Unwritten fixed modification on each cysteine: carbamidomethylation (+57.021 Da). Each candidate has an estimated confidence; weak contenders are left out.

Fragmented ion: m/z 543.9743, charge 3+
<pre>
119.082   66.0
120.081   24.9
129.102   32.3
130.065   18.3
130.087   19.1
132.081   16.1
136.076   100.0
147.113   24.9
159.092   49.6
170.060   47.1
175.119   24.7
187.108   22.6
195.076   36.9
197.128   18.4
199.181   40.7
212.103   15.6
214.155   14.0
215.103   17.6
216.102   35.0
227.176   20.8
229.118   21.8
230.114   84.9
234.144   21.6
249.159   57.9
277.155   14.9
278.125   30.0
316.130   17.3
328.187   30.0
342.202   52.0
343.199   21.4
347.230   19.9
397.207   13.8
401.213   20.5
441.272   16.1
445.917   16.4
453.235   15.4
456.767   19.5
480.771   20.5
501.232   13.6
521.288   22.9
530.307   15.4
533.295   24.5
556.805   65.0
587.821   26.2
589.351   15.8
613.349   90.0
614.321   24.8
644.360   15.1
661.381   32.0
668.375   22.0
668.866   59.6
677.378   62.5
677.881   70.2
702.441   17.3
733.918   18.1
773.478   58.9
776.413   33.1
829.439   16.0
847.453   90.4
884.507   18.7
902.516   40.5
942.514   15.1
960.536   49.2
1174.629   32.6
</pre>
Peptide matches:
  TQLIDVIADKADLSK (0.99)
Formula: C71H124N18O25
Theoretical neutral mass: 1628.8985 Da
Precursor error: +1.6 ppm
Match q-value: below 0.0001
Fragment matches:
y1: 147.113
y2: 234.144
y3: 347.230
y5: 533.295
y6: 661.381
y7: 776.413
y8: 847.453
y9: 960.536
y9++: 480.771
y10++: 530.307
y11: 1174.629
y11++: 587.821
y12++: 644.360
b2: 230.114
b3: 343.199
y1-H2O: 129.102
y1-NH3: 130.087
y8-H2O: 829.439
y9-H2O: 942.514
b2-H2O: 212.103
internal IDV: 328.187
internal LID: 342.202
internal LIDV: 441.272

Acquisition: Proteins were digested with trypsin. The peptide ions were fragmented by HCD; the mass spectrometer was Q Exactive HF.